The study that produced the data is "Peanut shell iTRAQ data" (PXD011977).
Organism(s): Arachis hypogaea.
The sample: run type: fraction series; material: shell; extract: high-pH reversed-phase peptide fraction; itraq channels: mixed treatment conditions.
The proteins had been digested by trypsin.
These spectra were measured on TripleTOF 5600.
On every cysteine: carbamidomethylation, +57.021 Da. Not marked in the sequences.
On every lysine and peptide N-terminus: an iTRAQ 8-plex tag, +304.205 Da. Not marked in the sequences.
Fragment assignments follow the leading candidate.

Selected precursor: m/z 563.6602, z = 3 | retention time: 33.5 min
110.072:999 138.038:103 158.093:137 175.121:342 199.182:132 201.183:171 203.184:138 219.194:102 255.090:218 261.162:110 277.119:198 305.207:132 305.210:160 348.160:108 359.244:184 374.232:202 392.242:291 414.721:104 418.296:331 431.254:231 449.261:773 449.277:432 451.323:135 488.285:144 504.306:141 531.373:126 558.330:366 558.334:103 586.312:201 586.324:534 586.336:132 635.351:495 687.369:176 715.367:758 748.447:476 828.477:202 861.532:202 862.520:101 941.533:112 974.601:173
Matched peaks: 110.072: immonium H, 449.261: b2, 715.367: b4, 586.324: b3, 635.351: y5, 748.447: y6, 558.330: a3, 175.121: y1, 392.242: b1, 431.254: b2-H2O, 861.532: y7, 277.119: FE internal, 359.244: y3, 687.369: a4, 974.601: y8, 305.210: intact tag, 488.285: y4, 158.093: y1-NH3, 941.533: b6, 261.162: LF internal
Rank 1: SGHELLLFEALR (prob. 0.99)
Mods: only the fixed ones
Elemental formula: C70[13C]7H125N20[15N]O21
Calculated monoisotopic mass: 1687.9564 Da
Error: +1.4 ppm
Bonds covered: 10 of 11
Taxon: Arachis hypogaea